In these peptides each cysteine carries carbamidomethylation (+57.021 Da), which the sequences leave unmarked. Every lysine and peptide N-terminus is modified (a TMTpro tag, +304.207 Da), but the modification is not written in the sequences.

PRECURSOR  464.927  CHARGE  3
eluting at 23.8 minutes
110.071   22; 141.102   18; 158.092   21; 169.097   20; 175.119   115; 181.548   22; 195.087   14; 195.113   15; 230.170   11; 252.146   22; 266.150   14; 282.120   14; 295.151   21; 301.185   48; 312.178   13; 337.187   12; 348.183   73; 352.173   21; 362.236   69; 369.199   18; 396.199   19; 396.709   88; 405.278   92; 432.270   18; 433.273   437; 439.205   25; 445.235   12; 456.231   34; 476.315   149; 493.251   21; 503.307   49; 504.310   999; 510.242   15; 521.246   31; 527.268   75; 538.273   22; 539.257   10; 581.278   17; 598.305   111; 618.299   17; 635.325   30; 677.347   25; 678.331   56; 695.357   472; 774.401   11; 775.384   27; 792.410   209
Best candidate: GAAPPPAASGHR (confidence 0.99)
Monoisotopic mass: 1391.7594 Da | Share of listed intensity explained: 92% | Protein: Microtubule-associated protein 1A (Map1a, Q9QYR6) | Protein positions: 510-521
Ions assigned:
504.310	b3
695.357	y7
433.273	b2
792.410	y8
476.315	a3
175.119	y1
598.305	y6
405.278	a2
396.709	y8 2+
527.268	y5
348.183	y7 2+
362.236	b1
678.331	y7-NH3
456.231	y4
521.246	internal PAASGH
775.384	y8-NH3
677.347	y7-H2O
439.205	y4-NH3
110.071	immonium H
295.151	y2-NH3
158.092	y1-NH3
352.173	y3-NH3
169.097	internal AP
141.102	internal AP-CO
369.199	y3
581.278	y6-NH3
195.113	internal PP
510.242	y5-NH3
195.087	internal GH
266.150	internal APP
282.120	internal SGH
312.178	y2
445.235	y9 2+
337.187	internal AAPP
774.401	y8-H2O

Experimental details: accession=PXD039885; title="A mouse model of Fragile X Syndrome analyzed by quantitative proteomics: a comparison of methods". Sample origin: Mus musculus. Sample conditions: material: cerebellum; tmt mix: wild type and Fmr1 knockout. The proteins underwent trypsin digestion. The spectra come from Orbitrap Eclipse, and fragmentation was by HCD.